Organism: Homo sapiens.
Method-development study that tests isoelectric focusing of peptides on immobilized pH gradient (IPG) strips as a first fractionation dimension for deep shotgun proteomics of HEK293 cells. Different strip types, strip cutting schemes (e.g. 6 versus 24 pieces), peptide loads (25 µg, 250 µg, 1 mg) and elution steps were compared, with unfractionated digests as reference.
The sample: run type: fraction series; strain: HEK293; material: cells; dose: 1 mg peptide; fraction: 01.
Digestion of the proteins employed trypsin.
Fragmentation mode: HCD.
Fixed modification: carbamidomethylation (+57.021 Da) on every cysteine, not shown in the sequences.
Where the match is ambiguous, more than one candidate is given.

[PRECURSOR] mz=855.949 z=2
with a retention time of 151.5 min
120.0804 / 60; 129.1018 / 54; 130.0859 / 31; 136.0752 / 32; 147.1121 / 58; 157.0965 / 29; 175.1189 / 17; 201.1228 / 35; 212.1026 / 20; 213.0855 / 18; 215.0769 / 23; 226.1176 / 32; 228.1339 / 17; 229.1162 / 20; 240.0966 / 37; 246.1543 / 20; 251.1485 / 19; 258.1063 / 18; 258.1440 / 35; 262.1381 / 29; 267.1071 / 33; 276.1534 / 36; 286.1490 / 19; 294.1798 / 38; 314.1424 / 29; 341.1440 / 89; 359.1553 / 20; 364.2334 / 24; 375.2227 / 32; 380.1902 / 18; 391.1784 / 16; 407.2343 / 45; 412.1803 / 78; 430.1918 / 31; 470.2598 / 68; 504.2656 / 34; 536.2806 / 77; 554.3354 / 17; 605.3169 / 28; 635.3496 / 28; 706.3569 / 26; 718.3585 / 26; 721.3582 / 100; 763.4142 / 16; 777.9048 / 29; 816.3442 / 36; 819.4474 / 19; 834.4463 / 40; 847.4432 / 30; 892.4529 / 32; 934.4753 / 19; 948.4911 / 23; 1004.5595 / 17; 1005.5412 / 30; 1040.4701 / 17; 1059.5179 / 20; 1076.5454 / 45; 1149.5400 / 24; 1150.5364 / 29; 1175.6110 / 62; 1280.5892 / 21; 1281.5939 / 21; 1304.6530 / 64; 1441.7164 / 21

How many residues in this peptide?
Number of residues: 14.

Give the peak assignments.
147.1121 → y(1)
276.1534 → y(2)
375.2227 → y(3)
504.2656 → y(4)
605.3169 → y(5)
706.3569 → y(6)
819.4474 → y(7)
948.4911 → y(8)
1076.5454 → y(9)
1175.6110 → y(10)
1304.6530 → y(11)
1441.7164 → y(12)
721.3582 → y(12)++
777.9048 → y(13)++
157.0965 → b(1)
407.2343 → b(3)
536.2806 → b(4)
635.3496 → b(5)
763.4142 → b(6)
892.4529 → b(7)
1005.5412 → b(8)
130.0859 → y(1)-NH3
258.1440 → y(2)-H2O
1059.5179 → y(9)-NH3
129.1018 → a(1)
847.4432 → prec-NH3++
201.1228 → int(EV-CO)
228.1339 → int(VQ)
229.1162 → int(EV)
240.0966 → int(QE-H2O)
251.1485 → int(LH)
258.1063 → int(QE)
267.1071 → int(HE)
380.1902 → int(LHE)
470.2598 → int(VQEL)

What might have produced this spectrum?
[+43.0058]-LLHEVQELTTEVEK [99%]

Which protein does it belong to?
Dynactin subunit 2 (DCTN2, Q13561), residues 106 to 119.

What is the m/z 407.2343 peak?
That peak, m/z 407.2343, is b(3): the first 3 residues (LLH), charge 1+.